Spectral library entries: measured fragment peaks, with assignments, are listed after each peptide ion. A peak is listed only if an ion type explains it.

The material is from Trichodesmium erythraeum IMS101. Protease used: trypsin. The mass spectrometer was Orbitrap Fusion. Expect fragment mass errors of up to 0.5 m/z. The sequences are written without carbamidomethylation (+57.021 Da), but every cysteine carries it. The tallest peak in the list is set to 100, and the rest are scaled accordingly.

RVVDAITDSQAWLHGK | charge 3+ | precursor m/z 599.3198
* 1157.5 : 4.7 = b11 isotope
* 1156.5 : 9.6 = b11
* 1143.5 : 9.2 = y10 isotope
* 1142.5 : 10.6 = y10
* 1085.4 : 4.7 = b10
* 1042.5 : 6.1 = y9 isotope
* 1041.4 : 10.2 = y9
* 957.4 : 6.5 = b9
* 939.4 : 6.4 = b9-H2O
* 927.4 : 6.1 = y8 isotope
* 926.4 : 9.8 = y8
* 871.3 : 11.1 = b8 isotope
* 870.4 : 29.8 = b8
* 839.3 : 5.5 = y7
* 822.3 : 11.2 = y7-NH3
* 755.4 : 8.8 = b7
* 737.3 : 7.0 = b7-H2O
* 712.3 : 16.6 = y6 isotope
* 711.3 : 33.3 = y6
* 655.3 : 17.8 = b6 isotope
* 654.3 : 53.4 = b6
* 641.3 : 8.1 = y5 isotope
* 640.3 : 20.0 = y5
* 626.3 : 17.2 = a6
* 542.2 : 27.1 = b5 isotope
* 541.2 : 100.0 = b5
* 524.3 : 4.2 = b5-NH3
* 471.2 : 8.6 = b4 isotope
* 470.3 : 54.9 = b4
* 455.2 : 5.4 = y4 isotope
* 454.2 : 20.9 = y4
* 453.2 : 4.3 = b4-NH3
* 437.2 : 9.2 = y4-NH3
* 378.1 : 5.5 = b7^2+
* 355.2 : 4.9 = b3
* 341.1 : 37.1 = y3
* 323.2 : 4.6 = y3-H2O
* 204.1 : 12.5 = y2
* 187.1 : 5.0 = y2-NH3
* 159.0 : 13.0 = immonium W
ID confidence: confident

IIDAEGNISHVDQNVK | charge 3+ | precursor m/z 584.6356
* 1211.5 : 9.1 = y11 isotope
* 1210.5 : 14.1 = y11
* 1039.4 : 19.4 = y9
* 927.4 : 27.9 = y8 isotope
* 926.4 : 65.4 = y8
* 840.3 : 13.0 = y7 isotope
* 839.4 : 33.0 = y7
* 763.3 : 26.6 = y14^2+
* 706.3 : 14.9 = y13^2+
* 703.3 : 8.7 = y6 isotope
* 702.3 : 27.5 = y6
* 670.3 : 10.4 = y12^2+
* 605.8 : 16.5 = y11^2+
* 604.3 : 9.4 = y5 isotope
* 603.3 : 36.0 = y5
* 526.2 : 14.1 = b10^2+
* 488.3 : 16.9 = y4
* 470.2 : 12.8 = y4-H2O
* 342.2 : 12.9 = b3 or y3-H2O
* 246.2 : 10.0 = y2
* 227.2 : 18.7 = b2
* 199.2 : 100.0 = a2
* 147.2 : 18.5 = y1
ID confidence: confident